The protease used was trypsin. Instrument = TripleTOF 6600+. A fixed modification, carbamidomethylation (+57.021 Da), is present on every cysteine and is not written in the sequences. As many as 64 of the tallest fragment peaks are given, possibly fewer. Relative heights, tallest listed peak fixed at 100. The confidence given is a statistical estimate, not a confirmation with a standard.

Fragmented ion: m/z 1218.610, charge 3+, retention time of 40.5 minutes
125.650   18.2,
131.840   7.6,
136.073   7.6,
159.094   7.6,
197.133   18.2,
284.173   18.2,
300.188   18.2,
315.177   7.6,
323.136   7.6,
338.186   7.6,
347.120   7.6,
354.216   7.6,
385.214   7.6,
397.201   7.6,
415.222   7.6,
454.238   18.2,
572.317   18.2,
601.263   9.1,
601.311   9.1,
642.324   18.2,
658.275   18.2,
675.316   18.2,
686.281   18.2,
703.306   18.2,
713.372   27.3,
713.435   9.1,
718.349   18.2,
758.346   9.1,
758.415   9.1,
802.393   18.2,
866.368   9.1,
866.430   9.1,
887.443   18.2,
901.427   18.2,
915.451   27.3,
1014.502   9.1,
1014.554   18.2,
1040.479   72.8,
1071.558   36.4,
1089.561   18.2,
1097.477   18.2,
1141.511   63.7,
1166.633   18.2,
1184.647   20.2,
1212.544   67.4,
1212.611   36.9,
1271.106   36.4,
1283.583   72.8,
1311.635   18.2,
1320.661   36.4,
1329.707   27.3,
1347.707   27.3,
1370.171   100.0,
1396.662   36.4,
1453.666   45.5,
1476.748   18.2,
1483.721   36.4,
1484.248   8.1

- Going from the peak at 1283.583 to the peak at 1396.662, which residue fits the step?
  gap=113.079; residue=leucine or isoleucine (L/I); residue mass=113.084

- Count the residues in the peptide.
  Number of residues: 34.

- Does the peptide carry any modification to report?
  None to report.

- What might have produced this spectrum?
  1. IVSDWSNIVVAYEPVWAIGTGLAATPDDAQETHK (confidence 99%)

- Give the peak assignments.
  136.073 (immonium Y); 159.094 (immonium W); 284.173 (y2); 300.188 (b3); 385.214 (y3); 397.201 (b4-H2O); 415.222 (b4); 642.324 (y5); 713.372 (y6); 718.349 (y14-H2O²⁺); 915.451 (b8); 1040.479 (y9); 1089.561 (y21²⁺); 1141.511 (y10); 1166.633 (b11-H2O); 1184.647 (b11); 1212.544 (y11); 1212.611 (p-H2O³⁺); 1271.106 (y24²⁺); 1283.583 (y12); 1311.635 (y25-H2O²⁺); 1320.661 (y25²⁺); 1329.707 (b12-H2O); 1347.707 (b12); 1370.171 (y26²⁺); 1396.662 (y13); 1453.666 (y14); 1476.748 (b13); 1483.721 (y28²⁺)